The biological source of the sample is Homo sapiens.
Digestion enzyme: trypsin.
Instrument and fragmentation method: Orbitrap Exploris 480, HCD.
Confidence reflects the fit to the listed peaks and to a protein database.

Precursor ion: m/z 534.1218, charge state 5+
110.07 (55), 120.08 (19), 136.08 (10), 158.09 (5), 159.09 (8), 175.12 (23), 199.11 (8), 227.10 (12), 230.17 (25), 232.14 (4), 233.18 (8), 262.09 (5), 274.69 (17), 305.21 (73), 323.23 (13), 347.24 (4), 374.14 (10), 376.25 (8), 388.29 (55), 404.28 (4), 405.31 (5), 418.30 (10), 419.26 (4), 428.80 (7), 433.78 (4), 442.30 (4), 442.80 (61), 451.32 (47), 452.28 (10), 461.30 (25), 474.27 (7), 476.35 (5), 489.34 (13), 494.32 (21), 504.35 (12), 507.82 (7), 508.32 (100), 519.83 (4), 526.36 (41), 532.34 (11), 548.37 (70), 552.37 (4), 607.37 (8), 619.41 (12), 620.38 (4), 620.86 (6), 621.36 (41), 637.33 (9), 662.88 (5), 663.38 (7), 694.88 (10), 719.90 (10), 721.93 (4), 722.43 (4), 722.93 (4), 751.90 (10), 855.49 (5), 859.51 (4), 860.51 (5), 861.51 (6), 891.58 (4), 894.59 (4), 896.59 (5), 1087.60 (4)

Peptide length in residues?
Number of residues: 12.

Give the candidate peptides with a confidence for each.
1) (+304.21)-FK(+304.21)MPEM(+15.99)NIK(+304.21)APK(+304.21) 99%

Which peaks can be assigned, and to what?
120.08 imm F, 199.11 internal PE-CO, 227.10 internal PE, 262.09 internal M(+15.99)N, 274.69 y2++, 305.21 cleaved tag, 374.14 internal PEM(+15.99), 442.80 b2++, 451.32 y1, 452.28 b1, 476.35 internal K(+304.21)A-CO, 504.35 internal K(+304.21)A, 508.32 b3++, 526.36 y4++, 548.37 y2, 619.41 y3, 621.36 b5++, 694.88 b6++, 751.90 b7++

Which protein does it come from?
Neuroblast differentiation-associated protein AHNAK (AHNAK, Q09666), residues 934 to 945.

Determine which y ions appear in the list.
y1, y2, y3 and y4.

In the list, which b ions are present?
b1, b2, b3, b5, b6 and b7.